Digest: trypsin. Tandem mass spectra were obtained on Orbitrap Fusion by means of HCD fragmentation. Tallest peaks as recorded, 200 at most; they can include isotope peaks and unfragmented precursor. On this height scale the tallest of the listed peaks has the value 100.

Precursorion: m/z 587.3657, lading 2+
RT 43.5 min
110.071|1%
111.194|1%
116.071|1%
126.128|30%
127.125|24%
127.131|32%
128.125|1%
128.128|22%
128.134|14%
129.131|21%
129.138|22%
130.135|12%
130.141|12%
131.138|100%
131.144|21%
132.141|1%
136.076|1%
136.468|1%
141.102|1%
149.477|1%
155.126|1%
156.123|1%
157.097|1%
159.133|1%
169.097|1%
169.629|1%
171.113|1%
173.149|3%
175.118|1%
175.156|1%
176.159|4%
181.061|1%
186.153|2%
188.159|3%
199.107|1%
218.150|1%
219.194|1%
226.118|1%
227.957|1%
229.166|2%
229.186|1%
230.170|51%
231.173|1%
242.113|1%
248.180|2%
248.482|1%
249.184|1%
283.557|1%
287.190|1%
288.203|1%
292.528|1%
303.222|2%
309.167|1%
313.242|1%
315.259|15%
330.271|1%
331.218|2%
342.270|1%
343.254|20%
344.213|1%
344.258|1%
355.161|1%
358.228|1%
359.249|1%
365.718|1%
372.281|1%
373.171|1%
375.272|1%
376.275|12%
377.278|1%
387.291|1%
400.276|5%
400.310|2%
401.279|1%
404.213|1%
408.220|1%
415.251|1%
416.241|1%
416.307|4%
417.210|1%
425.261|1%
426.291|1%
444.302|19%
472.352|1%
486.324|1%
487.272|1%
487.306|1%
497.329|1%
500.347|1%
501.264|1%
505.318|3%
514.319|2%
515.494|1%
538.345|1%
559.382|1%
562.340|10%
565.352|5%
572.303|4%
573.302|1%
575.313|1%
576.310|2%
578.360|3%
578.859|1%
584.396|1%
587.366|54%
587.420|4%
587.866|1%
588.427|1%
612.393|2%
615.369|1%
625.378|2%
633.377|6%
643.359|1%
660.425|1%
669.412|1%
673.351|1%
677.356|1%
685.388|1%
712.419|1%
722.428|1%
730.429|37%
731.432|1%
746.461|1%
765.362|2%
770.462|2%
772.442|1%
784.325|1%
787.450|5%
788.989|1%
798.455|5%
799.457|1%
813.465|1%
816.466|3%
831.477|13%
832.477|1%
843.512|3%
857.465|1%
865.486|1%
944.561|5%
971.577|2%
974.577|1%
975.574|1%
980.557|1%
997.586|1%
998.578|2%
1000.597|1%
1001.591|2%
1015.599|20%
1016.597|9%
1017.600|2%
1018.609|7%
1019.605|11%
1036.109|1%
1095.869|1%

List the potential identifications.
(+229.16)-LTPAGEK(+229.16) (firm)

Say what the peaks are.
tag reporter	126.128
tag reporter	127.125
tag reporter	127.131
tag reporter	128.125
tag reporter	128.128
tag reporter	128.134
tag reporter	129.131
tag reporter	129.138
tag reporter	130.135
tag reporter	130.141
tag reporter	131.138
tag reporter	131.144
tag reporter 13C	132.141
PA-CO internal	141.102
PA internal	169.097
TP-CO internal	171.113
TP internal	199.107
PAG internal	226.118
tag ion	230.170
tag ion 13C	231.173
a1	315.259
b1	343.254
b1 13C	344.258
PAGE internal	355.161
y1-NH3	359.249
y5 2+	365.718
y1	376.275
y1 13C	377.278
y6 2+	416.241
a2	416.307
b2-H2O	426.291
b2	444.302
y2-H2O	487.306
y2	505.318
y3	562.340
precursor-H2O 2+	578.360
precursor-H2O 2+ 13C	578.859
a4	584.396
precursor 2+	587.366
precursor 2+ 13C	587.866
b4	612.393
y4-H2O	615.369
y4	633.377
b5	669.412
y5-H2O	712.419
y5	730.429
y5 13C	731.432
a6	770.462
b6	798.455
b6 13C	799.457
y6-H2O	813.465
y6	831.477
y6 13C	832.477